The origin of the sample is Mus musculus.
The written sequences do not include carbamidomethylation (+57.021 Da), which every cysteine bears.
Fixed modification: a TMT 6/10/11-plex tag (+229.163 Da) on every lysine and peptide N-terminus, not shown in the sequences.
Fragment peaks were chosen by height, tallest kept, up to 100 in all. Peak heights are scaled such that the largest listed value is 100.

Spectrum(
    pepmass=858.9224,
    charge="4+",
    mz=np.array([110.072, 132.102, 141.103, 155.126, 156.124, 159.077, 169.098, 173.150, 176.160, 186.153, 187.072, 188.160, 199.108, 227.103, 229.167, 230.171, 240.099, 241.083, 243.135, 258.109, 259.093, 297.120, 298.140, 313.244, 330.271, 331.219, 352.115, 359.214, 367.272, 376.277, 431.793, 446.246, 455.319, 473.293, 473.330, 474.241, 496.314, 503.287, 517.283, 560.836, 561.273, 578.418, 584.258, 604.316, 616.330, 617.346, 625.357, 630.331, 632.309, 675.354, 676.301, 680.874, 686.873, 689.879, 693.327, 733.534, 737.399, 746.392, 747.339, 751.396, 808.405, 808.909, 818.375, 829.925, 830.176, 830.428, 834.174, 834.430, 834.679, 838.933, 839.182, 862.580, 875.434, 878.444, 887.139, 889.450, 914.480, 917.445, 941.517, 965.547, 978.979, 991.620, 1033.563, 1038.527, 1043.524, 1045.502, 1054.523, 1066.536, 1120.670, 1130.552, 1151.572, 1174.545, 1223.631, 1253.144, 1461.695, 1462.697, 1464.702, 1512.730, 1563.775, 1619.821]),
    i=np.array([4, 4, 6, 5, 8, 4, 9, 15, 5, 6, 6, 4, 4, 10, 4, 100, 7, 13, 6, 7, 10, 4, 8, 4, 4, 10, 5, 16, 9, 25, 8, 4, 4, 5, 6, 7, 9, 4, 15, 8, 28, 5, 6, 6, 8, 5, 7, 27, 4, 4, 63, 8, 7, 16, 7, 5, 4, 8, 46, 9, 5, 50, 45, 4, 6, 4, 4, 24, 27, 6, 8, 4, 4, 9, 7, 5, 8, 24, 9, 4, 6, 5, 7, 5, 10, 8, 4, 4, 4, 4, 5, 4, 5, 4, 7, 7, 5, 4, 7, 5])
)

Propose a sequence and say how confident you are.
ESDDKPEIEDVGS[+79.9663]DEEEEEKK
ID confidence: 99%

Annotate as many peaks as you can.
cleaved tag = 230.171, b4 = 676.301, b10(2+) = 808.909, b3 = 561.273, b7(2+) = 630.331, precursor-H3PO4(4+) iso1 = 834.679, y1 = 376.277, precursor-H3PO4(4+) = 834.430, b1 = 359.214, y7(2+) = 689.879, b5(2+) = 517.283, internal-EE-H2O = 241.083, internal-PE = 227.103, internal-EE = 259.093, b9(2+) = 751.396, y4(2+) = 496.314, y2(2+) = 367.272, b12-NH3(2+) = 878.444, y3(2+) = 431.793, y7-H2O(2+) = 680.874, y5(2+) = 560.836, b8(2+) = 686.873, y6(2+) = 625.357, b5 = 1033.563, b14-H3PO4(2+) = 978.979, internal-PEIED = 584.258, internal-EI = 243.135, y10-H3PO4 = 1619.821, internal-DK = 473.293, y2 = 733.534, y14-H3PO4(2+) = 1038.527, y4 = 991.620, y16-H3PO4(2+) = 1151.572, b2 = 446.246, internal-KP = 455.319, internal-PE-CO = 199.108, y3 = 862.580, internal-SDDK = 675.354, y5 = 1120.670

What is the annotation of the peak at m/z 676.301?
m/z 676.301: b4, the first 4 residues (ESDD), charge 1+.

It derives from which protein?
Heat shock protein HSP 90-alpha (Hsp90aa1, P07901), residues 251 to 271.

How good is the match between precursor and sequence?
That is an error of +2.2 ppm, since the calculated m/z is 858.9205.

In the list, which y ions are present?
y1, y2, y3, y4, y5, y6 and y7.